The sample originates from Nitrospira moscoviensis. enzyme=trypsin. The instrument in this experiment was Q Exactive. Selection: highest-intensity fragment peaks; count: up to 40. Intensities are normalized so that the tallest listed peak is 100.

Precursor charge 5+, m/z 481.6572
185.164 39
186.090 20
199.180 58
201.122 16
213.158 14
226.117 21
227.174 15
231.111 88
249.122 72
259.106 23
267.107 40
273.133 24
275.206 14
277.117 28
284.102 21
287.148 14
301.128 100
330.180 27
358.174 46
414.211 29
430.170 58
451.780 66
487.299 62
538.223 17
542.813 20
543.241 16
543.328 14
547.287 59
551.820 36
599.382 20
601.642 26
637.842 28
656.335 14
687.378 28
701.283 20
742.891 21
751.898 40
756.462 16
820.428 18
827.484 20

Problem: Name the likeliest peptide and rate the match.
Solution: EFVLIYHEVGDEAFRPLNKK
Confidence: confident

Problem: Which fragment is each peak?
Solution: 185.164 [internal-VL-CO], 199.180 [internal-LI-CO], 213.158 [internal-VL], 227.174 [internal-LI], 249.122 [a2], 259.106 [b2-H2O], 267.107 [internal-HE], 273.133 [internal-YH-CO], 275.206 [y2], 277.117 [b2], 301.128 [internal-YH], 358.174 [b3-H2O], 414.211 [internal-IYH], 430.170 [internal-YHE], 451.780 [y7²⁺], 487.299 [y8²⁺], 542.813 [y9-H2O²⁺], 547.287 [y14³⁺], 551.820 [y9²⁺], 599.382 [y5], 601.642 [y15³⁺], 637.842 [y11²⁺], 687.378 [y12²⁺], 742.891 [y13-H2O²⁺], 751.898 [y13²⁺], 820.428 [y14²⁺]